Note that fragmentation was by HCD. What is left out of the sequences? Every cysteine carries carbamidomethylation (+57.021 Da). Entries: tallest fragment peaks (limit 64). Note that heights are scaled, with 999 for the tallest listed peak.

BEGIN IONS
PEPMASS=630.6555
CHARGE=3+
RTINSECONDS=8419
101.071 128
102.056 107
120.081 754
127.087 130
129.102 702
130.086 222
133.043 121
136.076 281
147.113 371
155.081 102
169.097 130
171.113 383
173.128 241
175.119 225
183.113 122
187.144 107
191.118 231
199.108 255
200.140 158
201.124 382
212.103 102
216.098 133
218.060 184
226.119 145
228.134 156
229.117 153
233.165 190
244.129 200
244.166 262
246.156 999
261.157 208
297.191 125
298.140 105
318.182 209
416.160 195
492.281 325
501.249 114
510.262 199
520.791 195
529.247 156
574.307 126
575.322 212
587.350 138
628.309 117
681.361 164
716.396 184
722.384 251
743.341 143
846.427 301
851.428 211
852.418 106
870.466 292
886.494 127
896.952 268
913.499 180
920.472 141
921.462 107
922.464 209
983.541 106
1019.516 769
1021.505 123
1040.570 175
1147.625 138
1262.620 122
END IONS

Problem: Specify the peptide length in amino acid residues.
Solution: Peptide length = 17 residues.

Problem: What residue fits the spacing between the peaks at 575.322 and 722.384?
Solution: gap=147.062; residue=phenylalanine (F); residue mass=147.068

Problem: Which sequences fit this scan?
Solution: PTGCIVDKPAEFTIDAR
ID confidence: 0.99

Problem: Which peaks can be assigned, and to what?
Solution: 175.119 y(1), 246.156 y(2), 575.322 y(5), 722.384 y(6), 851.428 y(7), 922.464 y(8), 1019.516 y(9), 510.262 y(9)²⁺, 1147.625 y(10), 574.307 y(10)²⁺, 681.361 y(12)²⁺, 846.427 y(15)²⁺, 896.952 y(16)²⁺, 199.108 b(2), 416.160 b(4), 529.247 b(5), 628.309 b(6), 743.341 b(7), 1021.505 b(10)-H2O, 171.113 a(2), 228.134 a(3), 501.249 a(5), 169.097 internal PA, 201.124 internal ID-CO, 218.060 internal GC, 229.117 internal ID, 244.129 internal DK, 297.191 internal KPA, 298.140 internal PAE, 102.056 imm. E, 120.081 imm. F, 133.043 imm. C(cam)

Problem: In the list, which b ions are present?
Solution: b2, b4, b5, b6 and b7.